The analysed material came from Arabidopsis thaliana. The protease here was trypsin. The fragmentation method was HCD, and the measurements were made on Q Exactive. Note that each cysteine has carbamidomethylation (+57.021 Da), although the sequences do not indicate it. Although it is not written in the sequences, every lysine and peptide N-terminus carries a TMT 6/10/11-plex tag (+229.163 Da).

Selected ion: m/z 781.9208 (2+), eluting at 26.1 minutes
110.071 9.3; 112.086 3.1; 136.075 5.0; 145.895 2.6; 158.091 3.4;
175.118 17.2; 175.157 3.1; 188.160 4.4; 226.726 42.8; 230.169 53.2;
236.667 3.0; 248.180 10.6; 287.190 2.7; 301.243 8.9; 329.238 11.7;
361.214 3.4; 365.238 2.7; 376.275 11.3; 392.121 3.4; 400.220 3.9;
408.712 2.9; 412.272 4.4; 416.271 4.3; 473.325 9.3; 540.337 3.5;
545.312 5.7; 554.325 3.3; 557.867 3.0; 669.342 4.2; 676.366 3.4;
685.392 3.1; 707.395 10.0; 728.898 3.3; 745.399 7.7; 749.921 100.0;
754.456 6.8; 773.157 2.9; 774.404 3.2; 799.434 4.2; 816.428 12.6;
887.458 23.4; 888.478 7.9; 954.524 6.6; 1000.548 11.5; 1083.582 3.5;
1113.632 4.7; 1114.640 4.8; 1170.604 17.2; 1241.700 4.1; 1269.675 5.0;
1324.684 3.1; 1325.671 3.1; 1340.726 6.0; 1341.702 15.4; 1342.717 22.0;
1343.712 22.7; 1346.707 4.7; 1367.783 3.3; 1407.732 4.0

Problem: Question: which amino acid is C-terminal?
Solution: Arginine, R.

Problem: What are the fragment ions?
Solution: y1+ 175.118; y5+ 676.366; b1+ 329.238; b2+ 416.271; b3+ 545.312; b5+ 745.399; b6+ 816.428; b7+ 887.458; b8+ 1000.548; b9+ 1113.632; b10+ 1241.700; y1-NH3+ 158.091; y7-CH4SO+ 754.456; y9-CH4SO+ 954.524; y10-CH4SO+ 1083.582; y11-CH4SO+ 1170.604; a1+ 301.243; parent-CH4SO++ 749.921; immonium R-NH3 112.086; cleaved tag 230.169; b9+ 13C 1114.640

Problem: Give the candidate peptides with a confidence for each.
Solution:
1. VSEAEAALLQM[Oxidation]R - 99%

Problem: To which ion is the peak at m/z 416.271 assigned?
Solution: The peak at m/z 416.271 is b2+: the first 2 residues (VS), charge 1+.

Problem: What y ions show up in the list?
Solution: y1 and y5.

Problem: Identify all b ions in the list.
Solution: b1, b2, b3, b5, b6, b7, b8, b9 and b10.